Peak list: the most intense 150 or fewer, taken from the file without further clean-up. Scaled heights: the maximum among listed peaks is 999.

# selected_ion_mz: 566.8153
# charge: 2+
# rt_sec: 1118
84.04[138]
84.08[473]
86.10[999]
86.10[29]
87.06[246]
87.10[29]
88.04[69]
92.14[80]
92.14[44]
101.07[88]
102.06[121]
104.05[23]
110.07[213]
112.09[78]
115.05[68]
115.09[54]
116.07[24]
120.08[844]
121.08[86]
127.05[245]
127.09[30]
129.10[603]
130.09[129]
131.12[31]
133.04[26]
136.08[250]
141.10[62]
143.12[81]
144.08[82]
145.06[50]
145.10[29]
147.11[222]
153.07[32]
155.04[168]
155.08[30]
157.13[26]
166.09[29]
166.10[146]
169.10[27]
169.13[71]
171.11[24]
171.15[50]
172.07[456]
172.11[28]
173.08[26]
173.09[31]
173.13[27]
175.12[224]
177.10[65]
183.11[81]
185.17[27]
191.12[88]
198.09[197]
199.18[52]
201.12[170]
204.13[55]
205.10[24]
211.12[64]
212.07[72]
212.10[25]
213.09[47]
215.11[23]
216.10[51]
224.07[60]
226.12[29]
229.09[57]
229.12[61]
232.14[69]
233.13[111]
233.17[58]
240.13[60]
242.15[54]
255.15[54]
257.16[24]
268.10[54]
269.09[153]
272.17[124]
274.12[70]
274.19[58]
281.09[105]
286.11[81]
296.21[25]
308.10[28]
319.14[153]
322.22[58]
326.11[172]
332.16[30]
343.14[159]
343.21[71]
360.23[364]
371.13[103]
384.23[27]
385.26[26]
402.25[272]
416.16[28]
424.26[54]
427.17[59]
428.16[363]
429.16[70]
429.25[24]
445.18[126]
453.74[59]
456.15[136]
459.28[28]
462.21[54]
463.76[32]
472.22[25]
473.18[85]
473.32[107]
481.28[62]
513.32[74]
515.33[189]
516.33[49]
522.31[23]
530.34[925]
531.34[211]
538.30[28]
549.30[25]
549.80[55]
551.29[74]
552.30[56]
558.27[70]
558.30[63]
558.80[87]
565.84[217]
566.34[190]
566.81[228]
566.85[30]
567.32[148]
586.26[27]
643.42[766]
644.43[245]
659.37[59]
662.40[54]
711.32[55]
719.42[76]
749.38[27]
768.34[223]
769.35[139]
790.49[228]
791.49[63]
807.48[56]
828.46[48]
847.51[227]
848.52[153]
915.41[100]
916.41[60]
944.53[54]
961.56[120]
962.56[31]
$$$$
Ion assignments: 147.11 y1 +K, 360.23 y3 +GR, 473.32 y4 +I, 530.34 y5 +G, 643.42 y6 +L, 322.22 y6++, 790.49 y7 +F, 847.51 y8 +G, 424.26 y8++, 961.56 y9 +N, 481.28 y9++, 538.30 y10++ +N, 172.07 b2 +GN, 286.11 b3 +N, 343.14 b4 +G, 129.10 y1-H2O, 130.09 y1-NH3, 343.21 y3-NH3, 513.32 y5-NH3, 257.16 y5-NH3++, 944.53 y9-NH3, 155.04 b2-NH3, 268.10 b3-H2O, 269.09 b3-NH3, 326.11 b4-NH3, 473.18 b5-NH3, 586.26 b6-NH3, 144.08 a2, 558.30 precursor-NH3++, 566.81 precursor++, 143.12 int LG-CO, 171.11 int LG, 177.10 int GF-CO, 205.10 int GF, 229.09 int NN, 319.14 int NGF, 384.23 int GIGR, 84.08 immonium K-NH3, 86.10 immonium L/I, 87.06 immonium N, 112.09 immonium R-NH3, 120.08 immonium F, 87.10 immonium L/I 13C, 121.08 immonium F 13C, 173.08 b2 13C, 531.34 y5 13C, 558.80 precursor-NH3++ 13C, 567.32 precursor++ 13C, 644.43 y6 13C, 791.49 y7 13C, 848.52 y8 13C, 962.56 y9 13C
Assignment: GNNGFLGIGRK [very high]
PTMs: none; Monoisotopic mass: 1131.6149 Da; Precursor error: +1.0 ppm; Bonds covered: 9 of 10; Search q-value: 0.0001; Protein: RNA-binding protein KhpB (khpB, C7GCL1); Location: 37-47; Species: Roseburia intestinalis

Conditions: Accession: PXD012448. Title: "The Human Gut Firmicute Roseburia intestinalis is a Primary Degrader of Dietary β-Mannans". Species of origin: Roseburia intestinalis L1-82. Mid-exponential cultures; bead-beating lysis, TCA precipitation, SDS-PAGE cut into five slices, in-gel tryptic digestion, C18 ZipTip desalting; nanoLC-MS/MS on Q Exactive; MaxQuant label-free quantification. Sample details: strain: L1-82; genome: PRJNA30005; medium: YCFA with 0.5% glucose; time: mid-exponential phase. Digestion was done with trypsin. Mass spectrometer: Q Exactive. Fragmentation method: HCD.